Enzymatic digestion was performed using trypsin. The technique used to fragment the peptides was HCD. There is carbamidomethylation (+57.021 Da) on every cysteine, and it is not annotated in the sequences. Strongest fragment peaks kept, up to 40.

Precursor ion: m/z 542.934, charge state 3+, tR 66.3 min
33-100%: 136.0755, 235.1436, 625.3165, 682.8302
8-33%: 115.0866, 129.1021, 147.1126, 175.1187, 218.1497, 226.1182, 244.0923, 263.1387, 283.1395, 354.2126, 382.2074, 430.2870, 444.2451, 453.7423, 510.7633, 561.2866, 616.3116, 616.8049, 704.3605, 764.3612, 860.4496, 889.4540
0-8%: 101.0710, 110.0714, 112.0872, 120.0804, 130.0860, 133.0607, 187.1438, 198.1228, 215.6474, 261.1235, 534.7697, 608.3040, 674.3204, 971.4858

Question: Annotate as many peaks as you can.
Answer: 175.1187 [y1 +R] | 430.2870 [y3 +VR] | 215.6474 [y3++] | 453.7423 [y7++] | 510.7633 [y8++ +N] | 561.2866 [y9++ +T] | 625.3165 [y10++ +Q] | 682.8302 [y11++ +D] | 764.3612 [y12++ +Y] | 263.1387 [b2 +VY] | 889.4540 [y7-NH3] | 616.3116 [y10-H2O++] | 616.8049 [y10-NH3++] | 674.3204 [y11-NH3++] | 235.1436 [a2] | 244.0923 [int. DQ] | 261.1235 [int. PY] | 101.0710 [imm. Q] | 112.0872 [imm. R-NH3] | 136.0755 [imm. Y]

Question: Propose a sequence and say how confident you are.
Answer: {"VYDQTNPYTDVRR": "99%"}
Likely also present: PQGVPYPEAK, charge 2, m/z 543.29; its peaks: 147.1126 [y1] | 218.1497 [y2] | 226.1182 [b2] | 283.1395 [b3] | 382.2074 [b4] | 444.2451 [y4] | 704.3605 [y6] | 860.4496 [y8]